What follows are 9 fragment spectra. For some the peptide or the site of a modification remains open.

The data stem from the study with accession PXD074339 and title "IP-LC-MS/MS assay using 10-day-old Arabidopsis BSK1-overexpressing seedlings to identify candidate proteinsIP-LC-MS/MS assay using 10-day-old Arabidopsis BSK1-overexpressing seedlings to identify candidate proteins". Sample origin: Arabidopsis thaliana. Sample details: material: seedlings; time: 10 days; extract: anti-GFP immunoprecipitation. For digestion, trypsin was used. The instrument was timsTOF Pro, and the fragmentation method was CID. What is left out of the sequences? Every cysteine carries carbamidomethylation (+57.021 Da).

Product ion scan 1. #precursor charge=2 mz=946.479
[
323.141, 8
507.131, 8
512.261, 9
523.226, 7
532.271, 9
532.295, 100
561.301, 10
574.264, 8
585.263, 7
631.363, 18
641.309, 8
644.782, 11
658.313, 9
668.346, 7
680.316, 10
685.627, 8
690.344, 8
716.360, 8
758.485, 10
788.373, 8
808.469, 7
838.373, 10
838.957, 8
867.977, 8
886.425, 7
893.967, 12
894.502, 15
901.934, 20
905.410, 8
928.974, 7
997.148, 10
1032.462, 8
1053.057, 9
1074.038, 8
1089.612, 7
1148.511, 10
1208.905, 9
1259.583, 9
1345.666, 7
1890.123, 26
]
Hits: {"NVDVTEFQTNLVPYPR": 0.90}
PTMs: none
Chemical formula: C85H130N22O27
Marked peaks:
[
323.141, 8 = unknown
507.131, 8 = unknown
512.261, 9 = unknown
523.226, 7 = unknown
532.271, 9 = unknown
532.295, 100 = y4+
561.301, 10 = unknown
574.264, 8 = unknown
585.263, 7 = unknown
631.363, 18 = y5+
641.309, 8 = unknown
644.782, 11 = unknown
658.313, 9 = b6+
668.346, 7 = unknown
680.316, 10 = unknown
685.627, 8 = unknown
690.344, 8 = unknown
716.360, 8 = unknown
758.485, 10 = unknown
788.373, 8 = unknown
808.469, 7 = unknown
838.373, 10 = unknown
838.957, 8 = unknown
867.977, 8 = unknown
886.425, 7 = unknown
893.967, 12 = unknown
894.502, 15 = unknown
901.934, 20 = unknown
905.410, 8 = unknown
928.974, 7 = unknown
997.148, 10 = unknown
1032.462, 8 = unknown
1053.057, 9 = unknown
1074.038, 8 = unknown
1089.612, 7 = unknown
1148.511, 10 = b10+
1208.905, 9 = unknown
1259.583, 9 = unknown
1345.666, 7 = y11-H2O+
1890.123, 26 = unknown
]

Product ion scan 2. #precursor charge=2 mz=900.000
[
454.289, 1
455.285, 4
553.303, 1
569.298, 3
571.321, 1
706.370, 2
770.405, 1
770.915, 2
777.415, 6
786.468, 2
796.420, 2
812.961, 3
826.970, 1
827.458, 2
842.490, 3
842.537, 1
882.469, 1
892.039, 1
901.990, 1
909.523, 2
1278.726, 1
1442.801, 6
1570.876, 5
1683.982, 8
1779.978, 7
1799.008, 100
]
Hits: {"DLKPDNLLIAHDGHIK": 0.99}
PTMs: none
Chemical formula: C80H131N23O24
Marked peaks:
[
454.289, 1 = y4+
455.285, 4 = unknown
553.303, 1 = internal PDNLL
569.298, 3 = b5+
571.321, 1 = unknown
706.370, 2 = y6+
770.405, 1 = b14++
770.915, 2 = unknown
777.415, 6 = y7+
786.468, 2 = unknown
796.420, 2 = b7+
812.961, 3 = unknown
826.970, 1 = unknown
827.458, 2 = unknown
842.490, 3 = y15++
842.537, 1 = unknown
882.469, 1 = unknown
892.039, 1 = unknown
901.990, 1 = unknown
909.523, 2 = b8+
1278.726, 1 = unknown
1442.801, 6 = y13+
1570.876, 5 = y14+
1683.982, 8 = y15+
1779.978, 7 = unknown
1799.008, 100 = p+
]

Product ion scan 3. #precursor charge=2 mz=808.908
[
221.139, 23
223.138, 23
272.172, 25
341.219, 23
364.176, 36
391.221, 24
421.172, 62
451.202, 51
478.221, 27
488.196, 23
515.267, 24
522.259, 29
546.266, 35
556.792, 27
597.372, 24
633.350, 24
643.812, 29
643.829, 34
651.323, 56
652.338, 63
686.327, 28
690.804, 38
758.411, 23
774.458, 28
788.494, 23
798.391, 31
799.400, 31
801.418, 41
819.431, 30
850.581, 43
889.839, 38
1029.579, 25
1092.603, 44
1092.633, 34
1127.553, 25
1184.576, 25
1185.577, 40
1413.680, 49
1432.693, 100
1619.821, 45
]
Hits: {"AIFTGDTLFSLSCGK": 0.99}
PTMs: only the fixed ones
Chemical formula: C72H113N17O23S
Marked peaks:
[
221.139, 23 = unknown
223.138, 23 = unknown
272.172, 25 = unknown
341.219, 23 = unknown
364.176, 36 = unknown
391.221, 24 = unknown
421.172, 62 = unknown
451.202, 51 = y4+
478.221, 27 = unknown
488.196, 23 = unknown
515.267, 24 = unknown
522.259, 29 = unknown
546.266, 35 = unknown
556.792, 27 = unknown
597.372, 24 = unknown
633.350, 24 = unknown
643.812, 29 = unknown
643.829, 34 = unknown
651.323, 56 = y6+
652.338, 63 = unknown
686.327, 28 = unknown
690.804, 38 = unknown
758.411, 23 = unknown
774.458, 28 = unknown
788.494, 23 = unknown
798.391, 31 = y7+
799.400, 31 = y7+ 13C
801.418, 41 = b8-H2O+
819.431, 30 = b8+
850.581, 43 = unknown
889.839, 38 = unknown
1029.579, 25 = unknown
1092.603, 44 = unknown
1092.633, 34 = unknown
1127.553, 25 = y10+
1184.576, 25 = y11+
1185.577, 40 = unknown
1413.680, 49 = b13+
1432.693, 100 = y13+
1619.821, 45 = unknown
]

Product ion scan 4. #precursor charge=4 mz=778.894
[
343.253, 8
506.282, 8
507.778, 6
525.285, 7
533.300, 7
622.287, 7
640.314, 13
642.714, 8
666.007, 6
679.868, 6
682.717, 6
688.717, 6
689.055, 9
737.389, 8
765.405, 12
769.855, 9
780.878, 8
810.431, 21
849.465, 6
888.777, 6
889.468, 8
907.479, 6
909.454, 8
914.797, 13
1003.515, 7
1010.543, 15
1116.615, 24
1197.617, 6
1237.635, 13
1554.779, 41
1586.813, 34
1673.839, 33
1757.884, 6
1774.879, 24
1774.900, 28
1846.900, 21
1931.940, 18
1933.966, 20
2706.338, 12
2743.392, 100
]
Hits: {"LASVPSGGGGGVAVASATSGGGGGGGAPAAESKKEEK": 0.60, "another sequence or form": 0.40}
Marked peaks:
[
343.253, 8 = unknown
506.282, 8 = unknown
507.778, 6 = unknown
525.285, 7 = unknown
533.300, 7 = y4+
622.287, 7 = unknown
640.314, 13 = unknown
642.714, 8 = unknown
666.007, 6 = unknown
679.868, 6 = unknown
682.717, 6 = unknown
688.717, 6 = unknown
689.055, 9 = unknown
737.389, 8 = unknown
765.405, 12 = unknown
769.855, 9 = unknown
780.878, 8 = unknown
810.431, 21 = unknown
849.465, 6 = unknown
888.777, 6 = unknown
889.468, 8 = unknown
907.479, 6 = unknown
909.454, 8 = unknown
914.797, 13 = y33+++
1003.515, 7 = unknown
1010.543, 15 = b13+
1116.615, 24 = y10+
1197.617, 6 = unknown
1237.635, 13 = unknown
1554.779, 41 = unknown
1586.813, 34 = y18+
1673.839, 33 = y19+
1757.884, 6 = unknown
1774.879, 24 = y20+
1774.900, 28 = unknown
1846.900, 21 = unknown
1931.940, 18 = unknown
1933.966, 20 = unknown
2706.338, 12 = unknown
2743.392, 100 = unknown
]

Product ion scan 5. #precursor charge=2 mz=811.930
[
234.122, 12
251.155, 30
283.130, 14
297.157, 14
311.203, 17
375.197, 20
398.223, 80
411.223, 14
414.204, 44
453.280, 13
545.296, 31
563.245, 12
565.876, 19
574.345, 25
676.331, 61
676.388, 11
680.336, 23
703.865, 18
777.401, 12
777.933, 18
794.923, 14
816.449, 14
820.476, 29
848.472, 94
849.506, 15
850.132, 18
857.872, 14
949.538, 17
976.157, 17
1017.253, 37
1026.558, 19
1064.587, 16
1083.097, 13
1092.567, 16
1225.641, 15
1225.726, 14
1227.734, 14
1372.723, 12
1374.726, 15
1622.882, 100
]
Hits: {"LHFFMVGFAPLTSR": 0.90}
PTMs: none
Chemical formula: C78H115N19O17S
Marked peaks:
[
234.122, 12 = unknown
251.155, 30 = b2+
283.130, 14 = unknown
297.157, 14 = unknown
311.203, 17 = unknown
375.197, 20 = unknown
398.223, 80 = b3+
411.223, 14 = unknown
414.204, 44 = unknown
453.280, 13 = unknown
545.296, 31 = b4+
563.245, 12 = unknown
565.876, 19 = unknown
574.345, 25 = unknown
676.331, 61 = b5+
676.388, 11 = unknown
680.336, 23 = unknown
703.865, 18 = unknown
777.401, 12 = unknown
777.933, 18 = unknown
794.923, 14 = unknown
816.449, 14 = unknown
820.476, 29 = unknown
848.472, 94 = y8+
849.506, 15 = unknown
850.132, 18 = unknown
857.872, 14 = unknown
949.538, 17 = unknown
976.157, 17 = unknown
1017.253, 37 = unknown
1026.558, 19 = unknown
1064.587, 16 = unknown
1083.097, 13 = unknown
1092.567, 16 = unknown
1225.641, 15 = y11+
1225.726, 14 = unknown
1227.734, 14 = unknown
1372.723, 12 = y12+
1374.726, 15 = unknown
1622.882, 100 = unknown
]

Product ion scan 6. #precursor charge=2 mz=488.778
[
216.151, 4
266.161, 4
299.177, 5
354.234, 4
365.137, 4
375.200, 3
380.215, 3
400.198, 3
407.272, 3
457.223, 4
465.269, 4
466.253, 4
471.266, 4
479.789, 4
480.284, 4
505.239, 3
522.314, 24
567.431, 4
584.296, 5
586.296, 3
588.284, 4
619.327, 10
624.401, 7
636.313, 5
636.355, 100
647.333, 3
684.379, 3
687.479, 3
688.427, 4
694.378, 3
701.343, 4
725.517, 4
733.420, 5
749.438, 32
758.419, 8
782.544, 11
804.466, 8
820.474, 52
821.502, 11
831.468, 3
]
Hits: {"GVAINFVTR": 0.50, "another sequence or form": 0.50}
Marked peaks:
[
216.151, 4 = unknown
266.161, 4 = unknown
299.177, 5 = unknown
354.234, 4 = unknown
365.137, 4 = unknown
375.200, 3 = internal INF
380.215, 3 = unknown
400.198, 3 = unknown
407.272, 3 = unknown
457.223, 4 = unknown
465.269, 4 = unknown
466.253, 4 = unknown
471.266, 4 = unknown
479.789, 4 = unknown
480.284, 4 = unknown
505.239, 3 = unknown
522.314, 24 = y4+
567.431, 4 = unknown
584.296, 5 = unknown
586.296, 3 = unknown
588.284, 4 = unknown
619.327, 10 = y5-NH3+
624.401, 7 = unknown
636.313, 5 = unknown
636.355, 100 = y5+
647.333, 3 = unknown
684.379, 3 = b7-NH3+
687.479, 3 = unknown
688.427, 4 = unknown
694.378, 3 = unknown
701.343, 4 = unknown
725.517, 4 = unknown
733.420, 5 = unknown
749.438, 32 = y6+
758.419, 8 = unknown
782.544, 11 = unknown
804.466, 8 = unknown
820.474, 52 = y7+
821.502, 11 = unknown
831.468, 3 = unknown
]

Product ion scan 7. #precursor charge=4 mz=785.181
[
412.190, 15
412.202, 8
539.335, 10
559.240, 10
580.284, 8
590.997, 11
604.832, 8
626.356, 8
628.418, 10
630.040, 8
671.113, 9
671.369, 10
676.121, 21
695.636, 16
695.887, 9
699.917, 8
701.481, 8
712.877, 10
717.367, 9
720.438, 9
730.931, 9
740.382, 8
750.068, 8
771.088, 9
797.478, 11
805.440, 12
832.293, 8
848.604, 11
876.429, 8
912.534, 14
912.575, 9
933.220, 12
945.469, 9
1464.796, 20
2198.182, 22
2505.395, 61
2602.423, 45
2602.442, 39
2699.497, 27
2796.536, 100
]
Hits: {"EVLPPPPPLPPGINHLDLSTKQEEPPVAR": 0.65, "another sequence or form": 0.35}
Marked peaks:
[
412.190, 15 = unknown
412.202, 8 = unknown
539.335, 10 = y5+
559.240, 10 = unknown
580.284, 8 = unknown
590.997, 11 = unknown
604.832, 8 = unknown
626.356, 8 = unknown
628.418, 10 = unknown
630.040, 8 = unknown
671.113, 9 = unknown
671.369, 10 = unknown
676.121, 21 = unknown
695.636, 16 = unknown
695.887, 9 = unknown
699.917, 8 = unknown
701.481, 8 = unknown
712.877, 10 = unknown
717.367, 9 = unknown
720.438, 9 = unknown
730.931, 9 = unknown
740.382, 8 = unknown
750.068, 8 = unknown
771.088, 9 = y21+++
797.478, 11 = unknown
805.440, 12 = unknown
832.293, 8 = unknown
848.604, 11 = unknown
876.429, 8 = unknown
912.534, 14 = unknown
912.575, 9 = unknown
933.220, 12 = unknown
945.469, 9 = unknown
1464.796, 20 = unknown
2198.182, 22 = y20+
2505.395, 61 = y23+
2602.423, 45 = y24+
2602.442, 39 = unknown
2699.497, 27 = y25+
2796.536, 100 = y26+
]

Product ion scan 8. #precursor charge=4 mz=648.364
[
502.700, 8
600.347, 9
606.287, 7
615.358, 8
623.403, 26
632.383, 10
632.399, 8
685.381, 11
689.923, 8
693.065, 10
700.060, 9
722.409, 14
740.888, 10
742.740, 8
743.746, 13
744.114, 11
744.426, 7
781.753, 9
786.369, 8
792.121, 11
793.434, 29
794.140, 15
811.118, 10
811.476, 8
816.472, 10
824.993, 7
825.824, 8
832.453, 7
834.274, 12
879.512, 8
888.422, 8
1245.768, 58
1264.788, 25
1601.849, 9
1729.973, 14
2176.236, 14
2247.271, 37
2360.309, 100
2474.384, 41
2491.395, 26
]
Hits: {"VLMATNRPDTLDPALLRPGRLDR": 0.60, "another sequence or form": 0.40}
Marked peaks:
[
502.700, 8 = unknown
600.347, 9 = unknown
606.287, 7 = unknown
615.358, 8 = unknown
623.403, 26 = unknown
632.383, 10 = y11++
632.399, 8 = unknown
685.381, 11 = unknown
689.923, 8 = y12++
693.065, 10 = unknown
700.060, 9 = unknown
722.409, 14 = unknown
740.888, 10 = unknown
742.740, 8 = unknown
743.746, 13 = unknown
744.114, 11 = unknown
744.426, 7 = unknown
781.753, 9 = unknown
786.369, 8 = unknown
792.121, 11 = unknown
793.434, 29 = y21+++
794.140, 15 = unknown
811.118, 10 = unknown
811.476, 8 = unknown
816.472, 10 = unknown
824.993, 7 = unknown
825.824, 8 = unknown
832.453, 7 = unknown
834.274, 12 = unknown
879.512, 8 = unknown
888.422, 8 = unknown
1245.768, 58 = y11-H2O+
1264.788, 25 = unknown
1601.849, 9 = unknown
1729.973, 14 = unknown
2176.236, 14 = y19+
2247.271, 37 = y20+
2360.309, 100 = y21-H2O+
2474.384, 41 = y22-NH3+
2491.395, 26 = y22+
]

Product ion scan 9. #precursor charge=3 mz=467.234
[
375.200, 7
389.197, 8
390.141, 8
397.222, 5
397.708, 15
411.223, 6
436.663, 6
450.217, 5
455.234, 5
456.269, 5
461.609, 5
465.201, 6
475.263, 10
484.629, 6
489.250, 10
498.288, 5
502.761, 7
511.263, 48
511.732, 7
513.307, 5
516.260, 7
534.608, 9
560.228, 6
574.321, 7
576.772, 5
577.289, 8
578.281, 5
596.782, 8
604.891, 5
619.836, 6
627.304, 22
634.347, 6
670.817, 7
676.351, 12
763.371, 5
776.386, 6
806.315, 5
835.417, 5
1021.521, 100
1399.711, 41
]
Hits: not identified